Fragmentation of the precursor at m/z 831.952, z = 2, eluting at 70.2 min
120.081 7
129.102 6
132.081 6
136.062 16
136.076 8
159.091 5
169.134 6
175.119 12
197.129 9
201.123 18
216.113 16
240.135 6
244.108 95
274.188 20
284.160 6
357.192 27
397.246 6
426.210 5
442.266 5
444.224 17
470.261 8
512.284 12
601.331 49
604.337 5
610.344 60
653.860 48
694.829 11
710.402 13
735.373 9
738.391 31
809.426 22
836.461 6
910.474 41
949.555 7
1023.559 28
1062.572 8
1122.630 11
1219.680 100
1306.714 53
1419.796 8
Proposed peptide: GWISPVLTAHPTEVR
Certainty: confident, 99%
Also possible: n/a
Molecular formula: C76H119N21O21; Theoretical neutral mass: 1661.8889 Da; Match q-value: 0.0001; Measured neutral mass: 1661.889 Da
Peak assignments: 159.09 W immonium | 169.13 internal PV-28 | 175.12 y1 | 197.13 internal PV | 201.12 internal IS | 216.11 a2 | 244.11 b2 | 274.19 y2 | 284.16 internal SPV | 357.19 b3 | 397.25 internal ISPV | 426.21 b4-18 | 444.22 b4 | 512.28 y9(2+) | 601.33 y5 | 610.34 y11(2+) | 653.86 y12(2+) | 710.40 y13(2+) | 738.39 y6 | 809.43 y7 | 836.46 b8-18 | 910.47 y8 | 1023.56 y9 | 1062.57 b10 | 1122.63 y10 | 1219.68 y11 | 1306.71 y12 | 1419.80 y13

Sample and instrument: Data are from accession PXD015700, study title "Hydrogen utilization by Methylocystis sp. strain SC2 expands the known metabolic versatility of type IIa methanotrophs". Species: Methylocystis hydrogenophila. Sample conditions: strain: SC2; material: cells. enzyme=trypsin. The data come from Q Exactive.